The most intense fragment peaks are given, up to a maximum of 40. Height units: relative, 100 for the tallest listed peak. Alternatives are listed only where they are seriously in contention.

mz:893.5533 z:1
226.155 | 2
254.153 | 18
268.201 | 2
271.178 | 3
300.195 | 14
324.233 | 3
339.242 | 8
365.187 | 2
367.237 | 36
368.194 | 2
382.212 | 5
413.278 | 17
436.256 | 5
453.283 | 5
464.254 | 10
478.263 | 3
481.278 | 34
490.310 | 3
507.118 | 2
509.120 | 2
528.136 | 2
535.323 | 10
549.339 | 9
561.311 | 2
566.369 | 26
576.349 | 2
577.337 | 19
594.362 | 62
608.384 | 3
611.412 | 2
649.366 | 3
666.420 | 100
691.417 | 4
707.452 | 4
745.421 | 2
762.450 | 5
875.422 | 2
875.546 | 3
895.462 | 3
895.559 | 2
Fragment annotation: y3 = 300.195; y4 = 413.278; y7 = 666.420; b4 = 382.212; b5 = 481.278; b6 = 594.362; b7 = 691.417; b8 = 762.450; b4-NH3 = 365.187; b5-NH3 = 464.254; b6-H2O = 576.349; b6-NH3 = 577.337; b8-NH3 = 745.421; a5 = 453.283; a6 = 566.369; precursor-H2O = 875.546; internal PGV = 254.153; internal LPGV = 367.237; internal PGVLPA = 535.323
Possible peptides:
#1 NLPGVLPAL (confident, 99%)
Modified residues: none | Elemental formula: C42H72N10O11 | Calculated monoisotopic mass: 892.5382 Da | Precursor mass error: +8.8 ppm | Cleavages seen: 6 of 8 | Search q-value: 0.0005 | Organism: Homo sapiens | Precursor neutral mass: 892.546 Da | Residues whose order the peaks leave open: N1-L2, P3-G4

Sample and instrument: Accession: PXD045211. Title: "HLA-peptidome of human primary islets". Source organism: Homo sapiens. The study asks how interferon-alpha changes the HLA class I peptide repertoire presented by pancreatic beta cells, relevant to type 1 diabetes. This dataset holds the validation arm: HLA-I-bound peptides eluted from untreated primary human islet preparations from two non-diabetic donors, each injected twice. Experimental condition: material: pancreatic islets; clinical group: non-diabetic donor; treatment: none (untreated); extract: HLA class I-bound peptides (W6/32 immunoprecipitation). Protease treatment was omitted before the peptides were measured. The instrument in this experiment was timsTOF SCP.